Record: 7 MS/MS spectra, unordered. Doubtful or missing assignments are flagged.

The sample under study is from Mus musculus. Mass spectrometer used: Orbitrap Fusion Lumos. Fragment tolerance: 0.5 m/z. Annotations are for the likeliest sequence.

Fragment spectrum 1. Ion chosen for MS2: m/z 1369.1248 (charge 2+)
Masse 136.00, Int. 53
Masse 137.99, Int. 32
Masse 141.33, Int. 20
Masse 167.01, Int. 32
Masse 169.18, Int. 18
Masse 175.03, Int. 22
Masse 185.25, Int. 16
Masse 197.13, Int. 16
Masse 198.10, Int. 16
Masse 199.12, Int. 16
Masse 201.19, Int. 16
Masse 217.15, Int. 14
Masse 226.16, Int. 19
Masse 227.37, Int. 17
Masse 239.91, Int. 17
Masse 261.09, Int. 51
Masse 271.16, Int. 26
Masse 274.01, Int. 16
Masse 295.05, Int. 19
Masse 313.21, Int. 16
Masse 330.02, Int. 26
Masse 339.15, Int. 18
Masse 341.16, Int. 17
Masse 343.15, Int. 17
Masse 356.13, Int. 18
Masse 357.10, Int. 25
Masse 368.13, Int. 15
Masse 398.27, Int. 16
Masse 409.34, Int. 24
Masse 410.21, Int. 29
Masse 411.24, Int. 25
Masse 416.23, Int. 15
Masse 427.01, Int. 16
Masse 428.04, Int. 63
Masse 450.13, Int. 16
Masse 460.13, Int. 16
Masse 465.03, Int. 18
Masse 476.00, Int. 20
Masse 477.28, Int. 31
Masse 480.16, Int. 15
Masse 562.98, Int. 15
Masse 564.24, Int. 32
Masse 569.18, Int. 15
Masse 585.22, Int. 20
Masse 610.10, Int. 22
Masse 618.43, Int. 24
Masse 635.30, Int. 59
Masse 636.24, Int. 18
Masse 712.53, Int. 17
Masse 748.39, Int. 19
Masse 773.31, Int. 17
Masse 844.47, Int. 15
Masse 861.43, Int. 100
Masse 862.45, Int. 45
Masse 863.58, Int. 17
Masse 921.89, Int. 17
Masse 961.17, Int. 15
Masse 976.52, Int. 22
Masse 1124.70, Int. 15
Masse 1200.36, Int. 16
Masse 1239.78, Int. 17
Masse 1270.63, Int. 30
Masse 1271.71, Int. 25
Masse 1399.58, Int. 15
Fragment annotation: no ion series assigned
First choice: not identified

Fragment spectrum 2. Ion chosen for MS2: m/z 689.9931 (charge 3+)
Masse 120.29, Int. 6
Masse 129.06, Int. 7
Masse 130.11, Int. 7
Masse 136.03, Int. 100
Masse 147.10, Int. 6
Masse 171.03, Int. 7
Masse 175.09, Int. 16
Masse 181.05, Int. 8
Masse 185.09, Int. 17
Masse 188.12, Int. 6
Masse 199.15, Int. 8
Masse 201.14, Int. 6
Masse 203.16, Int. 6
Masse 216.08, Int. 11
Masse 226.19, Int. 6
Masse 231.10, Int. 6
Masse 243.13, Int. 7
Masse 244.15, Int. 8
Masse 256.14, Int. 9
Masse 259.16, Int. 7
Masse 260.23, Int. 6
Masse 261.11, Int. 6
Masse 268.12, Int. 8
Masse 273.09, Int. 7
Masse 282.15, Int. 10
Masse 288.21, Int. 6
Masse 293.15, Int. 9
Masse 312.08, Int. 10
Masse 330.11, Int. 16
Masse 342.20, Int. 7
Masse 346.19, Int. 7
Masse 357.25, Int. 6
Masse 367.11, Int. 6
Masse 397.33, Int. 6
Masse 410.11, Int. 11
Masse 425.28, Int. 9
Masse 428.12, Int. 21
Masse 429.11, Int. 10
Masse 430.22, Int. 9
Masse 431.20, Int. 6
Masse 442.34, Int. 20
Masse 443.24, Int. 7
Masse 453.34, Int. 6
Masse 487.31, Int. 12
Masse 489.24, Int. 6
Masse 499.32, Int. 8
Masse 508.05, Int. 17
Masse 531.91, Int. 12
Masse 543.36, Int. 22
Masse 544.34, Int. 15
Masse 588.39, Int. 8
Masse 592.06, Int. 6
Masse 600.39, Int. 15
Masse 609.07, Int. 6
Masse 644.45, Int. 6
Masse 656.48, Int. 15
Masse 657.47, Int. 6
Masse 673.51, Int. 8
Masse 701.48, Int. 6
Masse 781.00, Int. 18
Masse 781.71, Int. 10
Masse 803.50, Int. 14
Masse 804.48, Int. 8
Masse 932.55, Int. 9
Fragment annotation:
mz,ion
288.21,y2
442.34,y4
543.36,y5
656.48,y6
803.50,y7
932.55,y8
203.16,b2
425.28,y4-NH3
600.39,y11-H3PO4 2+
185.09,b2-H2O
256.14,b3-H2O
175.09,y1 or a2
443.24,y4 isotope
657.47,y6 isotope
804.48,y7 isotope
First choice: DSAPTTPTS[Phospho]PTEFLTPGLR
ID confidence: medium
Competing matches: DSAPTT[Phospho]PTSPTEFLTPGLR (very low); DSAPTTPTSPT[Phospho]EFLTPGLR (very low)
Same sequence; the site is what is uncertain.
Protein: Sacsin (Sacs, Q9JLC8)
Protein positions: 4258-4276
Organism: Mus musculus

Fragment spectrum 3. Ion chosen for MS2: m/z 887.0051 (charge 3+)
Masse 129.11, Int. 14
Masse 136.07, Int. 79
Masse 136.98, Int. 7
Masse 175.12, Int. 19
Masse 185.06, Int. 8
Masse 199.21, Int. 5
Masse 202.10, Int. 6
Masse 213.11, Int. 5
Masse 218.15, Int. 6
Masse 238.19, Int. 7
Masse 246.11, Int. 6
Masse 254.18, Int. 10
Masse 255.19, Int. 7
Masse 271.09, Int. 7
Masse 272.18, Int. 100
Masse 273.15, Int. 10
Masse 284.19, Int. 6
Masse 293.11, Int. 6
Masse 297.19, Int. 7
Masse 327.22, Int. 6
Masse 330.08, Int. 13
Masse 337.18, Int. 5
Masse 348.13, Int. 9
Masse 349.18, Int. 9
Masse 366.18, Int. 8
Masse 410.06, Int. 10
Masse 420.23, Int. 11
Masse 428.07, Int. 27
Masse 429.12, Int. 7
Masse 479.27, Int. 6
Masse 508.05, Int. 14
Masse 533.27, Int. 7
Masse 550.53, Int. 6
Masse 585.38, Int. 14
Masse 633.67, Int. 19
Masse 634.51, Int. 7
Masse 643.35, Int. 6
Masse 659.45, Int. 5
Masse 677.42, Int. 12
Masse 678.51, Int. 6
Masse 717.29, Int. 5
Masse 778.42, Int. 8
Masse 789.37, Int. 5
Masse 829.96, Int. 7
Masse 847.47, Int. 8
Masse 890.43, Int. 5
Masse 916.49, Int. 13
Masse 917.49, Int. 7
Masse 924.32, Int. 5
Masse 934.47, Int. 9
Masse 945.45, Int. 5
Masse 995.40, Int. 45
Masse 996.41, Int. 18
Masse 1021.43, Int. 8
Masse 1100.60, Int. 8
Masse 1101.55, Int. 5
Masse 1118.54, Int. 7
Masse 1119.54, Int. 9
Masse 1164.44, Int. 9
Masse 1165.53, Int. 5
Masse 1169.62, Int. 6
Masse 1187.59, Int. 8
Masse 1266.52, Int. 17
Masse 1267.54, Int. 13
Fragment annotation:
mz,ion
175.12,y1
349.18,y3
420.23,y4
533.27,y5
677.42,y7
778.42,y8
945.45,y9
1119.54,y11
924.32,y17 2+
202.10,b2
659.45,y7-H2O
847.47,y9-H3PO4
934.47,y10-H3PO4
1021.43,y11-H3PO4
1118.54,y12-H3PO4
643.35,y13-H3PO4 2+
185.06,b2-NH3
271.09,b3-H2O
272.18,b3-NH3
136.07,b3-H2O 2+
678.51,y7 isotope
First choice: SNSTET[Phospho]LS[Phospho]PAKS[Phospho]PSSS[Phospho]TGSIASSR
ID confidence: low
Competing matches: SNST[Phospho]ETLS[Phospho]PAKS[Phospho]PSSS[Phospho]TGSIASSR (very low); SNS[Phospho]TETLS[Phospho]PAKS[Phospho]PSSS[Phospho]TGSIASSR (very low)
Same sequence; the site is what is uncertain.
Protein: Disintegrin and metalloproteinase domain-containing protein 22 (Adam22, Q9R1V6)
Protein positions: 853-876
Organism: Mus musculus

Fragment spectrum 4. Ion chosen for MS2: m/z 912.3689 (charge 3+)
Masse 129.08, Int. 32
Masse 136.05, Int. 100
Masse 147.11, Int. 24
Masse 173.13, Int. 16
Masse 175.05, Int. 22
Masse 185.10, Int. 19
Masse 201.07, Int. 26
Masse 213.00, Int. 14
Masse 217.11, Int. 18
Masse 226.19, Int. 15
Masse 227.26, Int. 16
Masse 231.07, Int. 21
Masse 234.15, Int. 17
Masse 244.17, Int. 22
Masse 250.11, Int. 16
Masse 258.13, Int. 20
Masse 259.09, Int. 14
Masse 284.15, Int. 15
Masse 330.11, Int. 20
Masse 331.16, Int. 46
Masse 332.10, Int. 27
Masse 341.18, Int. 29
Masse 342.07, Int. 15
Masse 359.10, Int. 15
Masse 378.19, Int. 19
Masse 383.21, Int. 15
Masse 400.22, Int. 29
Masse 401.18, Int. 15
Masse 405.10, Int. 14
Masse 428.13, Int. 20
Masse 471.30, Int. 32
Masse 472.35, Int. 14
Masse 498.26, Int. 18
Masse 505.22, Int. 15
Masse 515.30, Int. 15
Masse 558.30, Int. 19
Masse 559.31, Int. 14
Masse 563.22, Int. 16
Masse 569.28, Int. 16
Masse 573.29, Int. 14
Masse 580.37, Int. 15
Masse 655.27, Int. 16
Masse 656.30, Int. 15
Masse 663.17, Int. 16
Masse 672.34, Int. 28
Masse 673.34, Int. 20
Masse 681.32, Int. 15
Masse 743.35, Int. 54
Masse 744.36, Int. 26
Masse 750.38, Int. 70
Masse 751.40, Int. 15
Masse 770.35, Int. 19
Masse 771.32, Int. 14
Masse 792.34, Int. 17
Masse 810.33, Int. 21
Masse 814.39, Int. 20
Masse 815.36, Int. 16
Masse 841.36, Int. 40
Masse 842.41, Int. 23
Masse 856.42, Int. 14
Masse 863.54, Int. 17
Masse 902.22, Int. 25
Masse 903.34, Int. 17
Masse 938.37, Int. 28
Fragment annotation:
mz,ion
147.11,y1
234.15,y2
331.16,y3
498.26,y4
569.28,y5
656.30,y6
770.35,y7
841.36,y8
378.19,b3
681.32,b6
810.33,b7
938.37,b8
129.08,y1-H2O
217.11,y2-NH3
400.22,y4-H3PO4
471.30,y5-H3PO4
558.30,y6-H3PO4
672.34,y7-H3PO4
856.42,y9-H3PO4
842.41,y8 isotope
First choice: FDDSDTEQIAEEGDDNLANSAS[Phospho]PSK
ID confidence: high
Competing matches: none found
Cleavages seen: 12 of 24
Protein: 1-phosphatidylinositol 3-phosphate 5-kinase (Pikfyve, Q9Z1T6)
Protein positions: 472-496
Organism: Mus musculus
Residues whose order the peaks leave open: F1-D3, S4-T6, I9-L17

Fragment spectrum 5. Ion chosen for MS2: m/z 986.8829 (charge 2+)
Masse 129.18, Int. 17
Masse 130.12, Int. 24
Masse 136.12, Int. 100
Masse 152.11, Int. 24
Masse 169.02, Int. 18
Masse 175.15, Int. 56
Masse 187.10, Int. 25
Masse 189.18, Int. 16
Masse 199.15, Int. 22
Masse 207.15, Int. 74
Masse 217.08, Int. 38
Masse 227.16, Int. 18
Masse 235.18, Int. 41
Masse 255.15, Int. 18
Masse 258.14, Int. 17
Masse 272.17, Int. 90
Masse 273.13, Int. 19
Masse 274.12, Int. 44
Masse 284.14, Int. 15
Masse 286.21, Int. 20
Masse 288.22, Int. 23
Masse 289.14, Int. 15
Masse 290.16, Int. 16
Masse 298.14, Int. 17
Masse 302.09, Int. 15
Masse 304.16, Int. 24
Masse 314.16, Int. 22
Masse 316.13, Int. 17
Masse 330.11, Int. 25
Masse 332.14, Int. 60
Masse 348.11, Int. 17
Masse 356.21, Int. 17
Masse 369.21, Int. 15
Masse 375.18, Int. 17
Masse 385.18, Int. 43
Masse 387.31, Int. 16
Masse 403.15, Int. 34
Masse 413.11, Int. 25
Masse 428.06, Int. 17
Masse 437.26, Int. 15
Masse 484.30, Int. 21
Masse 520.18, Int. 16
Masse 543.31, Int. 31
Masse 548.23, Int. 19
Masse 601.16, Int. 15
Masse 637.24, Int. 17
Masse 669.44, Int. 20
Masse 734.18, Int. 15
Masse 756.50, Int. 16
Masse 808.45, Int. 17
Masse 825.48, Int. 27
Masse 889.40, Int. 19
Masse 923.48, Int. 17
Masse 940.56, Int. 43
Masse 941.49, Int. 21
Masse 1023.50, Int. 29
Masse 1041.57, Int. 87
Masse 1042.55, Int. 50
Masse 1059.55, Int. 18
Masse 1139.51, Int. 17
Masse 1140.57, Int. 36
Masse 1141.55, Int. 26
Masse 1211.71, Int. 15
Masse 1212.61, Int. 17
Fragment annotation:
mz,ion
175.15,y1
272.17,y2
385.18,y3
543.31,y5
235.18,b2
637.24,b6
255.15,y2-NH3
669.44,y7-H3PO4
756.50,y8-H3PO4
1139.51,y11-H3PO4
217.08,b2-H2O
304.16,b3-H2O
548.23,b5-H2O
207.15,a2
889.40,a8
First choice: SFSEDAVT[Phospho]DSSGS[Phospho]GTLPR
ID confidence: very low
Competing matches: SFSEDAVTDS[Phospho]SGS[Phospho]GTLPR (very low); SFS[Phospho]EDAVTDSSGS[Phospho]GTLPR (very low); S[Phospho]FSEDAVTDSSGS[Phospho]GTLPR (very low)
Same sequence; the site is what is uncertain.

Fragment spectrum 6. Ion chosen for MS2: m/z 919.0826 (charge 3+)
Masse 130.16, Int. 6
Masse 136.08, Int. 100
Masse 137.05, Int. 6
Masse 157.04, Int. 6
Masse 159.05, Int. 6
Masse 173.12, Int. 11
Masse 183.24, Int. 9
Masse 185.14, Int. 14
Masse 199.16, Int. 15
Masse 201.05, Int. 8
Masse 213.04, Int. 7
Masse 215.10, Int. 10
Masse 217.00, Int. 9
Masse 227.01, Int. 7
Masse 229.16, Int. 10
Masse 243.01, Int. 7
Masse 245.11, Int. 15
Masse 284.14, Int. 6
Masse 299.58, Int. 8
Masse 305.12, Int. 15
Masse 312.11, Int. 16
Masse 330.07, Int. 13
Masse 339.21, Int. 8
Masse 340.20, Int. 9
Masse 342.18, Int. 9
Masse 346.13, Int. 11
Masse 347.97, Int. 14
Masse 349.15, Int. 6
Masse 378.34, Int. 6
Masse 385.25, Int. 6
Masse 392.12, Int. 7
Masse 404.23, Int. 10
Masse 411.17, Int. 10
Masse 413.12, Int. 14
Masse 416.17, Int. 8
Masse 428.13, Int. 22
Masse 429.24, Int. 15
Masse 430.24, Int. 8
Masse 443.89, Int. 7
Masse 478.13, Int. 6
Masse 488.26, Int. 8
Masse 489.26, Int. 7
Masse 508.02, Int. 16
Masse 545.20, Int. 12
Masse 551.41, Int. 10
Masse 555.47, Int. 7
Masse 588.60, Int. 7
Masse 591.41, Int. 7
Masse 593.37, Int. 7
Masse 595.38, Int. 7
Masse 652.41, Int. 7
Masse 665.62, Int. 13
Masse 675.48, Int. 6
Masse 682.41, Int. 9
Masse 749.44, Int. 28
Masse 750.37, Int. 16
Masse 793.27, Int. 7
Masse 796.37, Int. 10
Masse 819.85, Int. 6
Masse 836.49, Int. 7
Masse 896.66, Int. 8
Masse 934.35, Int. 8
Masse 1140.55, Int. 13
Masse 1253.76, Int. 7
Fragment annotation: no ion series assigned
First choice: unassigned

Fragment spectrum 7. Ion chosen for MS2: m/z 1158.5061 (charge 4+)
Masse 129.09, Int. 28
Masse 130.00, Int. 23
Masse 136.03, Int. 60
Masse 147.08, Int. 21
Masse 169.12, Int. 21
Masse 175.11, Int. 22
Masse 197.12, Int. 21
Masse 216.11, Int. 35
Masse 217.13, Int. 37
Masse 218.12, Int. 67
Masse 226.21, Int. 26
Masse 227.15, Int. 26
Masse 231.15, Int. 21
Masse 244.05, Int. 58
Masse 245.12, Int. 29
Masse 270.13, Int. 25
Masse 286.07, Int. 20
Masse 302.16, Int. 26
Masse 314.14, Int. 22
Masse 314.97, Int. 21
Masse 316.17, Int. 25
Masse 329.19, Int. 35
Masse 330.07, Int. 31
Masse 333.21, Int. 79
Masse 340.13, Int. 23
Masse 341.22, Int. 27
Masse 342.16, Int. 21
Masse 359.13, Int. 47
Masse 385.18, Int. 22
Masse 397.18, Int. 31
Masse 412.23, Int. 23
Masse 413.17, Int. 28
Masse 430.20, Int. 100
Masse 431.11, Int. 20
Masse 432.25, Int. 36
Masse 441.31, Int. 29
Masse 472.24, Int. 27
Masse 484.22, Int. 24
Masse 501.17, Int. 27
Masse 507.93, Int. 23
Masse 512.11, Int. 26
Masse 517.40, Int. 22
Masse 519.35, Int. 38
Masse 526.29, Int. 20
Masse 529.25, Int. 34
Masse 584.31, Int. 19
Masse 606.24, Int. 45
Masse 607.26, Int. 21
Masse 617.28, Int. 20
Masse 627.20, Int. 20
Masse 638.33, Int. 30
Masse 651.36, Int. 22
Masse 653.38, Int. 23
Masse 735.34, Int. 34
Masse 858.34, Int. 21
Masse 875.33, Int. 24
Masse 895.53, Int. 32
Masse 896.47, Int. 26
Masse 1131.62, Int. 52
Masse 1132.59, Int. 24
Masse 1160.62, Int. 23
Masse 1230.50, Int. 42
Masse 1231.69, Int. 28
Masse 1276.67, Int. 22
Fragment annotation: no ion series assigned
First choice: no reliable match